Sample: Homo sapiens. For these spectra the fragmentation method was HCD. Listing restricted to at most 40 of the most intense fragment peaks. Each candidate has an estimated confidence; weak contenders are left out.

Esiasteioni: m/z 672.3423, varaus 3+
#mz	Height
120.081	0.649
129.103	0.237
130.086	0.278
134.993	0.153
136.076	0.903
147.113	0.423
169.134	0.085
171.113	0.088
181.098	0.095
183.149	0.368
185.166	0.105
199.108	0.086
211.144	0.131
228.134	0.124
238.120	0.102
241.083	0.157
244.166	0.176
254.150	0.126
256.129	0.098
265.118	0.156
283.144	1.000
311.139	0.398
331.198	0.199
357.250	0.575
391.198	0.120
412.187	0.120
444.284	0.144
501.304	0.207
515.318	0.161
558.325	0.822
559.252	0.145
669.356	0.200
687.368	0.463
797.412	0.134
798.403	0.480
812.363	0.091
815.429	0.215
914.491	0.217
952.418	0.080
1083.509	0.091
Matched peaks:
147.11	y1 +K
357.25	y3 +PI
444.28	y4 +S
501.30	y5 +G
558.33	y6 +G
687.37	y7 +E
815.43	y8 +Q
914.49	y9 +V
311.14	b2 +FY
412.19	b3 +T
129.10	y1-H2O
130.09	y1-NH3
669.36	y7-H2O
797.41	y8-H2O
798.40	y8-NH3
812.36	b7-H2O
1083.51	b10-H2O
283.14	a2
171.11	internal-TP-CO
181.10	internal-TP-H2O
183.15	internal-PI-CO
199.11	internal-TP
211.14	internal-PI
228.13	internal-VQ
238.12	internal-PTG-H2O
256.13	internal-PTG
265.12	internal-YT
120.08	imm F
136.08	imm Y
Ranked matches:
* FYTPTGYGTLVQEGGSPIK [99%]
Modified residues: none; Molecular formula: C93H139N21O29; Theoretical neutral mass: 2014.0048 Da; Error: +0.2 ppm; Cleavages seen: 10 of 18; Neutral mass: 2014.005 Da; Residues the ladder does not order: F1-Y2, P4-L10, P17-I18